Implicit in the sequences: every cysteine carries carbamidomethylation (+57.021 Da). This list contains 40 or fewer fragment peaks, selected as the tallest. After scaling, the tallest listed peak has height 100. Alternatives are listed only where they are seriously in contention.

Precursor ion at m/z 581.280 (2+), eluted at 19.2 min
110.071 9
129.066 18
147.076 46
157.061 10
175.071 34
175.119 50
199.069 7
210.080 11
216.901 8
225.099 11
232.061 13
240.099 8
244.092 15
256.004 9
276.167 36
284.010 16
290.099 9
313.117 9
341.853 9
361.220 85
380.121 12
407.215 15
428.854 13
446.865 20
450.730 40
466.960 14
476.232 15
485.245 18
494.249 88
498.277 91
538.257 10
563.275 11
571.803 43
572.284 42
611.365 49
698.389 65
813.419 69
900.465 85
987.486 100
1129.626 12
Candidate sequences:
1) SSSSDSIHSVR: 0.99
Modified residues: none
Molecular formula: C45H76N16O20
Monoisotopic mass: 1160.5422 Da
Intensity explained: 76%
Bond coverage: 8 of 10
Protein match: Protein phosphatase Slingshot homolog 1 (SSH1, Q8WYL5)
Protein positions: 935-945
Residues the ladder does not order: S9-V10
Explained peaks:
110.071 9 immonium H
129.066 18 none
147.076 46 a2
157.061 10 b2-H2O
175.071 34 b2
175.119 50 y1
199.069 7 none
210.080 11 none
216.901 8 none
225.099 11 internal HS
232.061 13 none
240.099 8 none
244.092 15 b3-H2O
256.004 9 none
276.167 36 none
284.010 16 none
290.099 9 internal SSD
313.117 9 none
341.853 9 none
361.220 85 y3
380.121 12 none
407.215 15 y7^2
428.854 13 none
446.865 20 none
450.730 40 y8^2
466.960 14 none
476.232 15 none
485.245 18 y9-H2O^2
494.249 88 y9^2
498.277 91 y4
538.257 10 none
563.275 11 none
571.803 43 none
572.284 42 parent-H2O^2
611.365 49 y5
698.389 65 y6
813.419 69 y7
900.465 85 y8
987.486 100 y9
1129.626 12 none

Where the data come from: The sample is from Homo sapiens. Proteins were digested with trypsin. Fragmentation by HCD.